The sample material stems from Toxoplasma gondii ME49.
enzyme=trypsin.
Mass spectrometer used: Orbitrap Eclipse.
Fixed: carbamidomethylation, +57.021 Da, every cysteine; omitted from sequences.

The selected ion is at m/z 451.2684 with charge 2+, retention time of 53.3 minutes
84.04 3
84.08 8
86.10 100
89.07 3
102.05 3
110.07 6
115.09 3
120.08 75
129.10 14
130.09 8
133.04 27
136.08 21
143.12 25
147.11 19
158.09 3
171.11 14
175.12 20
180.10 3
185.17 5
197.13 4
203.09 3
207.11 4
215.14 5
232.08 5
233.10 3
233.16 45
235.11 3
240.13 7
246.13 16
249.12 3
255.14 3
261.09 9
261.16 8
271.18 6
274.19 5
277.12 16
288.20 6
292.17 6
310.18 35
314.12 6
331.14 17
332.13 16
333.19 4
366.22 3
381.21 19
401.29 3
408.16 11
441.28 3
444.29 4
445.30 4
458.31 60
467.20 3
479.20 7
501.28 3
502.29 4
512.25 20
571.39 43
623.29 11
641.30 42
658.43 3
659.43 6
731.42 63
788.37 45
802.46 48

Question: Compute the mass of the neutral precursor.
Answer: The calculation (m/z − 1.00728) × 2 returns 900.522 Da.

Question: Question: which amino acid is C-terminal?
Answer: The residue is arginine (R).

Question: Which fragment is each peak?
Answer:
L/I immonium	86.10
C(cam) immonium	133.04
a2	143.12
y1-NH3	158.09
b2	171.11
y1	175.12
internal AC	232.08
y2-NH3	271.18
y2	288.20
b3	331.14
y6(2+)	366.22
y3	401.29
y4-NH3	441.28
y4	458.31
y5	571.39
y6	731.42
y7	802.46

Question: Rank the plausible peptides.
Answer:
  VACLGILR, probability 99%

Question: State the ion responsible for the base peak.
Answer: The peak at m/z 86.10 is assigned to L/I immonium, which represents the immonium ion of leucine or isoleucine.

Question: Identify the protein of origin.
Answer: GCN1, putative (TGME49_231480, S8GK91), residues 621 to 628.

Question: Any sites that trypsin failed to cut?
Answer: No.